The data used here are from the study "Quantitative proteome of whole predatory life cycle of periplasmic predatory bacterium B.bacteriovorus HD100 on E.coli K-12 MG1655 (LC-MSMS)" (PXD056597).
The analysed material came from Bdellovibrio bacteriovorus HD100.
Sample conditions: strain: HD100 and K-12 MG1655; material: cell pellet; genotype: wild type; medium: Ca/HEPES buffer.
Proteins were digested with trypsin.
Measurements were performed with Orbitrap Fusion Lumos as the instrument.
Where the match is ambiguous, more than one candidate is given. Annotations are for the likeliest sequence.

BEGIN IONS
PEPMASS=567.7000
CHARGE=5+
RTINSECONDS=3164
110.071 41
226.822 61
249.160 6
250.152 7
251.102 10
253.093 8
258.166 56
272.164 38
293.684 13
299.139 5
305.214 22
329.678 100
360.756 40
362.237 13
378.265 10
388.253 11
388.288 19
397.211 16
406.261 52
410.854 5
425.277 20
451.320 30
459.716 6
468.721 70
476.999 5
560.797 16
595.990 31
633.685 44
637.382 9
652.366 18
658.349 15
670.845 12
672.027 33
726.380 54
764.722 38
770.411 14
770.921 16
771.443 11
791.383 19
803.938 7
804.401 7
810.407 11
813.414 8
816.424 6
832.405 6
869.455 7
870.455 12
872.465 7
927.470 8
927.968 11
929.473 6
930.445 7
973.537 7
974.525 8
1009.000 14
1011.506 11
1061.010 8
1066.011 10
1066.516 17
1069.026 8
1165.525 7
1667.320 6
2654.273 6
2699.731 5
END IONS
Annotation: 451.32 [y1]; 360.76 [y3 2+]; 425.28 [y4 2+]; 652.37 [y8 2+]; 595.99 [y11 3+]; 633.69 [y12 3+]; 672.03 [y13 3+]; 726.38 [y14 3+]; 764.72 [y15 3+]; 810.41 [y16 3+]; 406.26 [b1]; 272.16 [b2 2+]; 658.35 [b3]; 329.68 [b3 2+]; 468.72 [b5 2+]; 459.72 [b5-H2O 2+]; 378.27 [a1]; 253.09 [internal HD]; 110.07 [imm(H)]; 305.21 [whole tag]
Best match: (+304.21)-THDYDLYYRPNQDELRK(+304.21)
Certainty: very high
Lower-ranked matches: nothing close
PTMs: a TMTpro tag on the N-terminus and a TMTpro tag on K17
Monoisotopic mass: 2833.4644 Da
Precursor error: -0.3 ppm
Explained intensity: 57%
Bond coverage: 10 of 16
Protein's organism: Bdellovibrio bacteriovorus
Neutral mass: 2833.464 Da
Order not fixed by the main ion series: Y7-R9, P10-D13, L15-R16